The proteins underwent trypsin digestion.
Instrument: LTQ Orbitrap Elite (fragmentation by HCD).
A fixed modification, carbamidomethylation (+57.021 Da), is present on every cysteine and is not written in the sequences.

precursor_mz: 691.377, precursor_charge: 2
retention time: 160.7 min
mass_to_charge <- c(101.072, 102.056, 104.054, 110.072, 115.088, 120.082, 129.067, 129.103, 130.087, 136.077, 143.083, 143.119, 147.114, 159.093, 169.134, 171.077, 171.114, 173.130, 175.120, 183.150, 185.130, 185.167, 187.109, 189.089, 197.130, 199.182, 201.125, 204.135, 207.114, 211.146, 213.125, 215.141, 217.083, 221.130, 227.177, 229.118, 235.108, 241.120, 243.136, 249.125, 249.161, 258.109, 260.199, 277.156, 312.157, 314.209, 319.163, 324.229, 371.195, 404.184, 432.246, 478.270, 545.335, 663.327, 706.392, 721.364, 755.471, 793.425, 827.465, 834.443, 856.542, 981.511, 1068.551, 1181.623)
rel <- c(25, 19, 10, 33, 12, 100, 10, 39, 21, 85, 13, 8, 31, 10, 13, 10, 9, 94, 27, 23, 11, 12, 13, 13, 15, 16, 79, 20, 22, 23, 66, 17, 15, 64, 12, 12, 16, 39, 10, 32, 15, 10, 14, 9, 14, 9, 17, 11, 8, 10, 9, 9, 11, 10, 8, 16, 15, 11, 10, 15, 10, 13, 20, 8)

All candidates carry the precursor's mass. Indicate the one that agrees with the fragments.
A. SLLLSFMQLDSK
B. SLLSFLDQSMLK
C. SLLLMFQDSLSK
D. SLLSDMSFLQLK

B, that is, SLLSFLDQSMLK. Count the b and y ions that match: 6 for A, 10 for B, 5 for C and 7 for D.

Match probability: 0.99
Annotation:
ion	m/z
y1	147.11
y2	260.20
y4	478.27
y6	721.36
y7	834.44
y8	981.51
y9	1068.55
y10	1181.62
b2	201.13
b3	314.21
y1-H2O	129.10
y1-NH3	130.09
a2	173.13
imm Q	101.07
imm M	104.05
imm F	120.08